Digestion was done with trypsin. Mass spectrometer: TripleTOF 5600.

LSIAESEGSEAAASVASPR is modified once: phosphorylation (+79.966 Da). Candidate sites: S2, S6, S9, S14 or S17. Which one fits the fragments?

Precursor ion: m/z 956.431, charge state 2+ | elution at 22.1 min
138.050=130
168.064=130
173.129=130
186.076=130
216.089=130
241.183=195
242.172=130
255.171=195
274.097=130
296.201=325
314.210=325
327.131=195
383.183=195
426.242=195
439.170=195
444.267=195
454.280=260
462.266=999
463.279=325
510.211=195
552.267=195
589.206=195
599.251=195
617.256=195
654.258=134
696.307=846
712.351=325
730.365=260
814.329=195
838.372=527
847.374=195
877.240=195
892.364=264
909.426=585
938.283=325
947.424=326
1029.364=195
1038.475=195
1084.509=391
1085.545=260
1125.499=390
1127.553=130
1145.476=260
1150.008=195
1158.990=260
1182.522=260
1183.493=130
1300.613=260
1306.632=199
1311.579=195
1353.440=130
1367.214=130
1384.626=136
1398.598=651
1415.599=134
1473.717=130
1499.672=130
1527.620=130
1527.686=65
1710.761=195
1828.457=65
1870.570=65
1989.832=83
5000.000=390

S17 carries the modification: LSIAESEGSEAAASVAS(+79.97)PR. It is S17, and not S14, that fits y3 at 439.170, y4 at 510.211 and b16 at 1473.717. The site that agrees with y6 at 696.307, y8 at 838.372 and y9 at 909.426 is S17 and not S9. Localization to S17 is in line with y6 at 696.307, y8 at 838.372 and y9 at 909.426; localization to S6 is not.

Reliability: 90%
Peak assignments: y3 = 439.170 | y4 = 510.211 | y6 = 696.307 | y8 = 838.372 | y9 = 909.426 | y10 = 1038.475 | y11 = 1125.499 | y12 = 1182.522 | y13 = 1311.579 | y14 = 1398.598 | y15 = 1527.620 | b3 = 314.210 | b7 = 730.365 | b16 = 1473.717 | y14-H3PO4 = 1300.613 | y17-H2O²⁺ = 847.374 | b3-H2O = 296.201 | b7-H2O = 712.351 | a2 = 173.129 | p-H2O²⁺ = 947.424